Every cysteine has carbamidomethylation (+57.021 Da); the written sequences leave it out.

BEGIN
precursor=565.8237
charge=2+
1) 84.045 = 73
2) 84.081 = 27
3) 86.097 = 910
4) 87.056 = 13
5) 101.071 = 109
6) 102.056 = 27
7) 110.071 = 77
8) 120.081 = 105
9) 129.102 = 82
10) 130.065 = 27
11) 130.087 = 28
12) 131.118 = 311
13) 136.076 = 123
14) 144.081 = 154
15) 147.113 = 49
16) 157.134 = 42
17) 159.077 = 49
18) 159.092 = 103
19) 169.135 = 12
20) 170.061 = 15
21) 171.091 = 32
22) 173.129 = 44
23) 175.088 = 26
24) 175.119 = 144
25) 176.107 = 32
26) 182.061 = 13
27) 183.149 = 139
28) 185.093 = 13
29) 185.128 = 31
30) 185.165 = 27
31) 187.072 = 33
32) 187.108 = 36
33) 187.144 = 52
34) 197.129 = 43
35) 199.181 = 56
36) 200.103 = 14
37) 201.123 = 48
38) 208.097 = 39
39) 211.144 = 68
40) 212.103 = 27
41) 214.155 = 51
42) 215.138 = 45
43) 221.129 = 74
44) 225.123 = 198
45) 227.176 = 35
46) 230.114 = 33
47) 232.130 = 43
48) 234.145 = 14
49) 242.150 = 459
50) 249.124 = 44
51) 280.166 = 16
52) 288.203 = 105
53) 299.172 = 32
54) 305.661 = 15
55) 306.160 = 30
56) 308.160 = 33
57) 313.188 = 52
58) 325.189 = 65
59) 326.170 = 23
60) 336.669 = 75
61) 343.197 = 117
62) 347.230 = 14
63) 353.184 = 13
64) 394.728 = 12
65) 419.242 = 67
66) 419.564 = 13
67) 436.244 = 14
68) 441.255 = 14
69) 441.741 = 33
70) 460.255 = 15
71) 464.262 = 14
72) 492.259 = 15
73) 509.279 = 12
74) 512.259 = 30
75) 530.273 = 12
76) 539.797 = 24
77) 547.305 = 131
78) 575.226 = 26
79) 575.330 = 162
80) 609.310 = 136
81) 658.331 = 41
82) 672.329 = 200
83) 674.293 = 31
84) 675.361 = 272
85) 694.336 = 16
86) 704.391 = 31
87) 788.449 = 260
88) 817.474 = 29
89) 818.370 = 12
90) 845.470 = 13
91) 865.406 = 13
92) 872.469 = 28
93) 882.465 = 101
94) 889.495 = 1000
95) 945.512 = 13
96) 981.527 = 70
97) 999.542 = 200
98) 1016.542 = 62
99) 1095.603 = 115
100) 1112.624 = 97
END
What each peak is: {"y1 +R": 175.12, "y2 +I": 288.20, "y3 +M": 419.24, "y4 +Q": 547.31, "y5 +Q": 675.36, "y6 +L": 788.45, "y6++": 394.73, "y7 +T": 889.50, "y8++ +Q": 509.28, "b2 +LQ": 242.15, "b3 +T": 343.20, "y4-NH3": 530.27, "y5-NH3": 658.33, "y7-NH3": 872.47, "y7-H2O++": 436.24, "y8-H2O": 999.54, "b2-NH3": 225.12, "b3-H2O": 325.19, "b3-NH3": 326.17, "a2": 214.16, "int(TL-CO)": 187.14, "int(TL-H2O)": 197.13, "int(QT-H2O)": 212.10, "int(TL)": 215.14, "int(QT)": 230.11, "imm Q-NH3": 84.05, "imm L/I": 86.10, "imm Q": 101.07}
Peptide: LQTLQQMIR
Estimated probability: 0.50
Competing matches: LQTLQQMLR (prob. 0.50)
I/L variants: identical fragment masses.
Precursor neutral mass: 1129.633 Da

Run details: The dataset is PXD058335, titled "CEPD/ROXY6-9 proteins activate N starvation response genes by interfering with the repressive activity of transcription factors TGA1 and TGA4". Origin (species): Arabidopsis thaliana. Experimental condition: strain: Col-0; material: root; treatment: biotin 150 µM, 1 h; extract: streptavidin pull-down of biotinylated proteins. Peptides were generated by digestion with trypsin. MS instrument: Q Exactive HF. Note that fragments of known charge are reported as if singly charged.